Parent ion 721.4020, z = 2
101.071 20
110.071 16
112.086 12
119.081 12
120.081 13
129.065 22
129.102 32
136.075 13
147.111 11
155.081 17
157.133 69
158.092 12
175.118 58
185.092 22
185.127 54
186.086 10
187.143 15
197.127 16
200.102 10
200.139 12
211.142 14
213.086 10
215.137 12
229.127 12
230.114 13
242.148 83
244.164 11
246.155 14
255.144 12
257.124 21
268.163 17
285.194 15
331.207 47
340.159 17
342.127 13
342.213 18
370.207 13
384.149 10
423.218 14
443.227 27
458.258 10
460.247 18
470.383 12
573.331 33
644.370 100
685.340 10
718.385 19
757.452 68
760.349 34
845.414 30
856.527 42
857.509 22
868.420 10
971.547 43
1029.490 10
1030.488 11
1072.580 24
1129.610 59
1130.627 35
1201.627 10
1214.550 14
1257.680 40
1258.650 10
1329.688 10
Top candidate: IAGAGTDVIAIEGVR [0.99]
Mods: none
Formula: C62H108N18O21
Calculated monoisotopic mass: 1440.7936 Da
Precursor mass error: -2.9 ppm
Share of listed intensity explained: 61%
From protein: UDP-N-acetylglucosamine 1-carboxyvinyltransferase (murA, A0A0K2G8H1)
Protein positions: 205-219
Protein's organism: Nitrospira moscoviensis
Residues the ladder does not order: I1-A2, G13-V14
Peak assignments: y6 at 644.370; b3 at 242.148; a2 at 157.133; y7 at 757.452; y11 at 1129.610; y1 at 175.118; b2 at 185.127; y3 at 331.207; y9 at 971.547; y8 at 856.527; y13 at 1257.680; y5 at 573.331; y4-NH3 at 443.227; y10 at 1072.580; internal AG at 129.065; internal AGAG at 257.124; internal AG-CO at 101.071; a5 at 342.213; y4 at 460.247; internal AGT at 230.114; b5 at 370.207; imm. R-NH3 at 112.086; y1-NH3 at 158.092; b8 at 685.340; internal AGA at 200.102; internal GAG at 186.086

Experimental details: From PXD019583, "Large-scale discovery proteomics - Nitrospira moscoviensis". Species: Nitrospira moscoviensis. Sample details: run type: fraction series; strain: M-1; genome: NZ_CP011801.1; material: cells; medium: NOB mineral salts medium with nitrite; setting: membrane bioreactor, steady state; extract: soluble protein fraction, high pH reversed-phase fractionated; fraction: high pH fraction 4. For digestion, trypsin was used. MS/MS acquired on Q Exactive.